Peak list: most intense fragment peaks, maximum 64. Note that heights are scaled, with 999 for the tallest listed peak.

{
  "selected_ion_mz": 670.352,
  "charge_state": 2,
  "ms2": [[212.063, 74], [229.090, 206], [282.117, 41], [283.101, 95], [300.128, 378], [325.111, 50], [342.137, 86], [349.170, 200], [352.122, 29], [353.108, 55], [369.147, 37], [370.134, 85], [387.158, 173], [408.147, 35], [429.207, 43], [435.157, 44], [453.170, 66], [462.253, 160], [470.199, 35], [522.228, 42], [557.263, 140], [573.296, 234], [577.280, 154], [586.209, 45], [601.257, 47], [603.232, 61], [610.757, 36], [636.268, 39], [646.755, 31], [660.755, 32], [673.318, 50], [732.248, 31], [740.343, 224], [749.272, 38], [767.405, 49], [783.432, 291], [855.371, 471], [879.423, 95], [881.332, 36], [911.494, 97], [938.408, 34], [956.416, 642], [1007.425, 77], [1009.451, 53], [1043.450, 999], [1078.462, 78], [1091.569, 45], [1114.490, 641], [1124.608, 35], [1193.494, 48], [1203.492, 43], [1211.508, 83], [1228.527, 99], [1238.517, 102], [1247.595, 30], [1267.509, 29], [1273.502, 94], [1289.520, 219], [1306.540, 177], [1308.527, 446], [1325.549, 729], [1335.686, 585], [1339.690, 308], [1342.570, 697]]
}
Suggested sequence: SQGGVQPIPSQGGK
P(correct): 90%
Other candidates: -
Mods: none; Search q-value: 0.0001; Protein match: Constitutive coactivator of PPAR-gamma-like protein 1 (FAM120A, Q6A0A9); Taxon: Mus musculus; Neutral mass: 1338.689 Da; Order taken from the database: S1-Q2, G3-V5, P7-I8, P9-K14
What each peak is: 429.207 [b5] | 557.263 [b6] | 573.296 [y6] | 767.405 [b8] | 783.432 [y8] | 911.494 [y9] | 1124.608 [y12] | 1339.690 [p]

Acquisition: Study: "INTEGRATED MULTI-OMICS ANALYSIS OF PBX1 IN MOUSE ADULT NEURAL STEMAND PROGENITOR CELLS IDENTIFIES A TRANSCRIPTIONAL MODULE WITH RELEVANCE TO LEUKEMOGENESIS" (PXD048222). Biological source: Mus musculus. Protease for the digest: trypsin. Instrument used: timsTOF Pro 2. The software merged each recognised isotope cluster into one peak at charge 1.